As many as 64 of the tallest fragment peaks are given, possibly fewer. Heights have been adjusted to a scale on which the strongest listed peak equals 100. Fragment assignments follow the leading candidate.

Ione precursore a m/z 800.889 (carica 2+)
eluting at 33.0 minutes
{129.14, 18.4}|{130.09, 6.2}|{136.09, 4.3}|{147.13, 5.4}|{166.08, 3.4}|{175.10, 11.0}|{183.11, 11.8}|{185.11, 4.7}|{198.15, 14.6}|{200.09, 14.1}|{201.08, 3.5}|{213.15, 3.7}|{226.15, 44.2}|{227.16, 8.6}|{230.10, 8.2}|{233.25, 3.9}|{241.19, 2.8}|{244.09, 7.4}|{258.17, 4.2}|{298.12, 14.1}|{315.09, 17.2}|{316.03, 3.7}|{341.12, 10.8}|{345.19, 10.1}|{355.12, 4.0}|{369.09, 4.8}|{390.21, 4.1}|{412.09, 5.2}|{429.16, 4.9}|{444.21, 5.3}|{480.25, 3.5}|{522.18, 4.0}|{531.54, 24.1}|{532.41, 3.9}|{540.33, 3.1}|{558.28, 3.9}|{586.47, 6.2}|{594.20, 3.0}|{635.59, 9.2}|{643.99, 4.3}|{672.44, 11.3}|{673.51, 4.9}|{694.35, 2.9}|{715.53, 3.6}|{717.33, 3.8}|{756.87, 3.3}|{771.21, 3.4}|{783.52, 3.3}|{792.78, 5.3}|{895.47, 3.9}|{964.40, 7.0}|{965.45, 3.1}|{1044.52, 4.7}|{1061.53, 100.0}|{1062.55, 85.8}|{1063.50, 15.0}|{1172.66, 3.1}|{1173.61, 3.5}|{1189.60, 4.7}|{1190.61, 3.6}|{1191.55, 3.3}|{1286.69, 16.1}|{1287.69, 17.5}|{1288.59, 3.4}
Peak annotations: [(175.10, "y1"), (345.19, "y3"), (444.21, "y4"), (558.28, "y5"), (672.44, "y6"), (964.40, "y8"), (1061.53, "y9"), (531.54, "y9^2"), (1189.60, "y10"), (1286.69, "y11"), (643.99, "y11^2"), (200.09, "b2"), (315.09, "b3"), (412.09, "b4"), (1044.52, "y9-NH3"), (183.11, "b2-NH3"), (298.12, "b3-NH3"), (522.18, "b5-H2O"), (136.09, "imm Y"), (673.51, "y6 iso1"), (965.45, "y8 iso1"), (1062.55, "y9 iso1"), (1190.61, "y10 iso1")]
Candidate sequences:
1. AQDPQPYENNVAVR [0.99]
Modified residues: none | Intensity explained: 57% | Bond coverage: 10 of 13 | Order not fixed by the main ion series: A1-Q2, Y7-E8, A12-V13

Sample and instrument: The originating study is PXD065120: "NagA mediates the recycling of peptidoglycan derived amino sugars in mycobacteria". Sample origin: Mycolicibacterium smegmatis. Experimental condition: material: whole cells; medium: Middlebrook 7H9; time: mid-exponential phase (OD600 0.8); genotype: nagA deletion mutant. The digestion used trypsin. The spectra were recorded on Orbitrap Fusion. Fragment m/z values are accurate only to about 0.5.